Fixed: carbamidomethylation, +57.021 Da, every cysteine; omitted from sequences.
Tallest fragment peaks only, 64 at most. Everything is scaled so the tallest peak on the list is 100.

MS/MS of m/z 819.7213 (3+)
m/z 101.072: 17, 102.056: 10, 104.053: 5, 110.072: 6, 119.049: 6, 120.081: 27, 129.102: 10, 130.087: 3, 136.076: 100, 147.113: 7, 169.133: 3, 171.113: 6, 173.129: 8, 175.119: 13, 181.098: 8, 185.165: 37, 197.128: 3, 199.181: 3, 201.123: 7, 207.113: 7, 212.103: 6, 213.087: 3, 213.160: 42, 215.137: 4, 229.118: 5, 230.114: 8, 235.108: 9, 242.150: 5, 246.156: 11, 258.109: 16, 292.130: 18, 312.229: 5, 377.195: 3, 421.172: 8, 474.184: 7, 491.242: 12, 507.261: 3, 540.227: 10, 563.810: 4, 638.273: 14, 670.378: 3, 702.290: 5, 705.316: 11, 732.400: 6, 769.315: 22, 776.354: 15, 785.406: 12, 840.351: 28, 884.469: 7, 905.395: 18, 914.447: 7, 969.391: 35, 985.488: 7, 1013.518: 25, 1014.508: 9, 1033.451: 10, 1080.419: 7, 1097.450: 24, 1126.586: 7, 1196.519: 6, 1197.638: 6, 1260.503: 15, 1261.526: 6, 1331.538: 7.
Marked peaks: 136.076: Y immonium, 213.160: b2+, 185.165: a2+, 969.391: y8+, 840.351: y7+, 1013.518: b9+, 1097.450: y9+, 769.315: y6+, 905.395: y8-CH4SO+, 292.130: internal YQ, 101.072: Q immonium, 258.109: internal QE, 776.354: y7-CH4SO+, 1260.503: y10+, 638.273: y5+, 175.119: y1+, 785.406: b7+, 491.242: y4+, 705.316: y6-CH4SO+, 246.156: y2+, 102.056: E immonium, 540.227: y9-H2O++, 1033.451: y9-CH4SO+, 235.108: internal AY, 421.172: internal YQE, 173.129: internal VT-CO, 230.114: internal TQ, 1126.586: b10+, 474.184: internal TQED, 1331.538: y11+, 207.113: internal AY-CO, 1080.419: y9-NH3+, 884.469: b8+, 201.123: internal VT, 1196.519: y10-CH4SO+, 1197.638: b11+, 212.103: internal TQ-H2O, 312.229: b3+, 104.053: M immonium, 229.118: internal VE, 377.195: y3+, 670.378: b6+
Proposed sequence: LVVTQEDVELAYQEAMM[Oxidation]NMAR
Assignment confidence: 0.98
Alternatives: -
Calculated mass: 2456.1386 Da
Intensity explained: 82%
Backbone bonds with an ion: 17 of 20
Protein's organism: Homo sapiens
Precursor neutral mass: 2456.142 Da
Order not shown by the fragments: L1-V2, T4-E6

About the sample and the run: The sample was obtained from Homo sapiens. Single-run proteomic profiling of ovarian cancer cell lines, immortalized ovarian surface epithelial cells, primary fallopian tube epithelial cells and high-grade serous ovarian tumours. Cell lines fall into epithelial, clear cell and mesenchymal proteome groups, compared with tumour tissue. Conditions of this sample: material: cell line; strain: TOV112D. Proteolytic enzyme: trypsin. Dissociation method: HCD.